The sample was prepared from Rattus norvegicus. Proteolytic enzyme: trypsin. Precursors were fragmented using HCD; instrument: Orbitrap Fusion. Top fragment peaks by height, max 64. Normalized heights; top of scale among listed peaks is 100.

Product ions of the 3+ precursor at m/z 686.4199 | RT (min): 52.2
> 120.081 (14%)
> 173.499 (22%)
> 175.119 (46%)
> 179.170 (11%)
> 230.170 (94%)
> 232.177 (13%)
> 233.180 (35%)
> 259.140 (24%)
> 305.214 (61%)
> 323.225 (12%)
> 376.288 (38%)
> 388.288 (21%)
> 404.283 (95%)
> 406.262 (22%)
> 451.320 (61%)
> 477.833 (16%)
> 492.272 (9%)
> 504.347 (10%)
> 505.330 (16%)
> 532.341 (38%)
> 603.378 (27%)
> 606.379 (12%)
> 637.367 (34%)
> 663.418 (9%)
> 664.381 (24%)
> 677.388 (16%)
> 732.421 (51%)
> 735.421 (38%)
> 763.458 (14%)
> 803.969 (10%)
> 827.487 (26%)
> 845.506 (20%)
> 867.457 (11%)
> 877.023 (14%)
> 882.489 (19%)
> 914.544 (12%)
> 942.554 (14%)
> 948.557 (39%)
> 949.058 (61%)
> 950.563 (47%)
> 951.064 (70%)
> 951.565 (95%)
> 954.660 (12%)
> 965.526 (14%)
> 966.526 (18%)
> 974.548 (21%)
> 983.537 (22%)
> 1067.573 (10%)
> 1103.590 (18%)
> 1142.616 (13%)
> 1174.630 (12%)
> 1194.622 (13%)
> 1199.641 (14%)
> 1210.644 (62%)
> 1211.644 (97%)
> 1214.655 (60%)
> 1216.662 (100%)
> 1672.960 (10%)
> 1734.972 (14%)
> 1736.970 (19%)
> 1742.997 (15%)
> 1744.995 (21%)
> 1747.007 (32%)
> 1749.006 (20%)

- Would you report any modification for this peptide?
  Yes. To report: a TMTpro tag on the N-terminus, a TMTpro tag on K9 and a TMTpro tag on K10.

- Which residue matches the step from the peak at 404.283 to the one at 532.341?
  Spacing 128.058 -> glutamine (Q), residue mass 128.059.

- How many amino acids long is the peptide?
  Residue count: 10.

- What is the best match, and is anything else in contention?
  (+304.21)-VQAELEEAK(+304.21)K(+304.21), probability 99%

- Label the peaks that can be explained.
  404.283 [b1] | 451.320 [y1] | 305.214 [cleaved tag] | 732.421 [b4] | 532.341 [b2] | 376.288 [a1] | 603.378 [b3] | 827.487 [y9^2] | 974.548 [b6] | 845.506 [b5] | 1103.590 [b7] | 477.833 [y3^2] | 763.458 [y8^2] | 954.660 [y3] | 1174.630 [b8] | 803.969 [b9^2] | 504.347 [a2] | 663.418 [y6^2]